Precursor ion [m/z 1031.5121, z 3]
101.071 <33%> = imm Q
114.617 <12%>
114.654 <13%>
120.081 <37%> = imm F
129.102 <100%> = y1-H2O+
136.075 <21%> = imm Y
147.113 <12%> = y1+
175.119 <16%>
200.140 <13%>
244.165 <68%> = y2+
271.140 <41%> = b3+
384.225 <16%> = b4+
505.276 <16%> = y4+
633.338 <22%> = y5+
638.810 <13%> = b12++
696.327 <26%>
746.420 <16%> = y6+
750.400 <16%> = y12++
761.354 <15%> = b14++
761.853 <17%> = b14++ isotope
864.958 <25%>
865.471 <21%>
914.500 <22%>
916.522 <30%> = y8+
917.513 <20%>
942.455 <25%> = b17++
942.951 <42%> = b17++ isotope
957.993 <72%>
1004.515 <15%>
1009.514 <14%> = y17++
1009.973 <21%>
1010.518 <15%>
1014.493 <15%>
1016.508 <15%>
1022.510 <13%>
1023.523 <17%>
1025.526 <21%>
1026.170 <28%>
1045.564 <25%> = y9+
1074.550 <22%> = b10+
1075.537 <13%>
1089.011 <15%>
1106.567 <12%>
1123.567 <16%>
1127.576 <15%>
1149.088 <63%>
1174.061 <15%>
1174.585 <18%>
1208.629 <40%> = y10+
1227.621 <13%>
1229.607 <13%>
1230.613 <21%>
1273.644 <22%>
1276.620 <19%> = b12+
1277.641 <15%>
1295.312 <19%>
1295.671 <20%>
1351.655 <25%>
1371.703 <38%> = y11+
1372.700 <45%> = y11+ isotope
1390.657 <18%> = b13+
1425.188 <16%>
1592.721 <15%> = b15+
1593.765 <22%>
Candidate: AAQIYAGRQDMANMAKYYEGLIQNFPK via the M+1 peak [highly likely, 90%]
PTMs: none
Formula: C138H211N37O40S2
Protein: Tetratricopeptide TPR_2 repeat protein (Amuc_1240, B2URI0)
Measured neutral mass: 3091.514 Da (M+1 peak)

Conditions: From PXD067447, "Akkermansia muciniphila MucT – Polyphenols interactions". Source organism: Akkermansia muciniphila ATCC BAA-835. Sample conditions: strain: MucT (ATCC BAA-835); material: cells; medium: basal medium; treatment: vehicle control; time: 21 h. Protein digestion was performed with trypsin. Data were collected with HCD fragmentation on Orbitrap Exploris 480.